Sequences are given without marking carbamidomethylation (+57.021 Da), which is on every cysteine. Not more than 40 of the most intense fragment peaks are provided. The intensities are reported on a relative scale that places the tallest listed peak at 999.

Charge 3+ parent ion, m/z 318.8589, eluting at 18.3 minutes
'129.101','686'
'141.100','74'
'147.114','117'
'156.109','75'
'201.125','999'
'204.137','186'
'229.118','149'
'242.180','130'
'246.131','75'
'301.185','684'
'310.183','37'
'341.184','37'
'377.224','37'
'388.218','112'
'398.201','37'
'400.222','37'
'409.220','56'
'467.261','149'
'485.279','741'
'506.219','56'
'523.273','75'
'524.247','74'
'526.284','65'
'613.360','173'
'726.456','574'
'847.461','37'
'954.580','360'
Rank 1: DILKPSPGK
ID confidence: secure, 99%
Mods: none | Molecular formula: C43H75N11O13 | Theoretical neutral mass: 953.5546 Da | Precursor error: +0.3 ppm | Share of listed intensity explained: 78% | Organism: Mus musculus | Neutral mass: 953.555 Da | Order taken from the database: D1-I2
Matched peaks: 147.114 = y1, 204.137 = y2, 301.185 = y3, 388.218 = y4, 485.279 = y5, 613.360 = y6, 726.456 = y7, 229.118 = b2, 129.101 = y1-18, 467.261 = y5-18, 201.125 = a2

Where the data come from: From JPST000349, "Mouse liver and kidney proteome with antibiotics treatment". The origin of the sample is Mus musculus. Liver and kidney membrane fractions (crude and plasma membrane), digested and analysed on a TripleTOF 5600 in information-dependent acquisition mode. Experimental condition: material: kidney. Proteins were subjected to digestion with trypsin. Acquisition instrument: TripleTOF 5600.